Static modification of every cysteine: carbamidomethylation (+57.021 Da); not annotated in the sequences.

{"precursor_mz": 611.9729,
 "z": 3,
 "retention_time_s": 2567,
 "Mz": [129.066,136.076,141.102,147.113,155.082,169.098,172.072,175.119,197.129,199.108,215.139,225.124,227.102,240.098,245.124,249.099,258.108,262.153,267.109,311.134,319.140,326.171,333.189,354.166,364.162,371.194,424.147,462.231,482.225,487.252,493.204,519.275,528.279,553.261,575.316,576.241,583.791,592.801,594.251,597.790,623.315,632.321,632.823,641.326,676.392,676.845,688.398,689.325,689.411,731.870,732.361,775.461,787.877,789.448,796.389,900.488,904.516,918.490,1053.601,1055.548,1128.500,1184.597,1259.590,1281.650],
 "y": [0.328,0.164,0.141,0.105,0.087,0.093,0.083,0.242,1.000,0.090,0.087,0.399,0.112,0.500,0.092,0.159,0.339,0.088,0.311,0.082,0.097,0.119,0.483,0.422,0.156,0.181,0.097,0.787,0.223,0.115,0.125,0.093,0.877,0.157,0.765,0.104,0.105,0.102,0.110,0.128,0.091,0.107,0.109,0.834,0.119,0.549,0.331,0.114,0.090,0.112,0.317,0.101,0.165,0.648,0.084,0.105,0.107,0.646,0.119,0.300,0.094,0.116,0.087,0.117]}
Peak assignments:
y1 175.12
y2 262.15
y3 333.19
y4 462.23
y5 575.32
y6 688.40
y7 789.45
y8 918.49
y9 1055.55
y9^2+ 528.28
y10 1184.60
y10^2+ 592.80
y11 1281.65
y11^2+ 641.33
y12^2+ 676.85
b2 225.12
b3 354.17
b4 482.23
b5 553.26
b11 1259.59
y2-NH3 245.12
y8-H2O 900.49
y9-H2O^2+ 519.28
y10-H2O^2+ 583.79
y11-H2O^2+ 632.32
y13-H2O^2+ 731.87
y13-NH3^2+ 732.36
y14-H2O^2+ 796.39
b10-H2O 1128.50
a2 197.13
a3 326.17
AP-CO internal 141.10
AP internal 169.10
PE-CO internal 199.11
TL internal 215.14
PE internal 227.10
EQ-H2O internal 240.10
EH-H2O internal 249.10
EQ internal 258.11
EH internal 267.11
PEH internal 364.16
IEQ internal 371.19
PEHE internal 493.20
PEHET internal 594.25
y11-H2O^2+ M+1 632.82
Assignment: (-17.03)-QIEQAPEHETLLEASR [high]
PTMs: cyclisation to pyroglutamate on the N-terminus; Molecular formula: C78H124N22O29; Mass error: +3.5 ppm; Share of listed intensity explained: 85%; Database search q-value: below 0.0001; Residues the ladder does not order: Q1-I2

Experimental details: Proteins were cut into peptides with trypsin. Precursor fragmentation: HCD.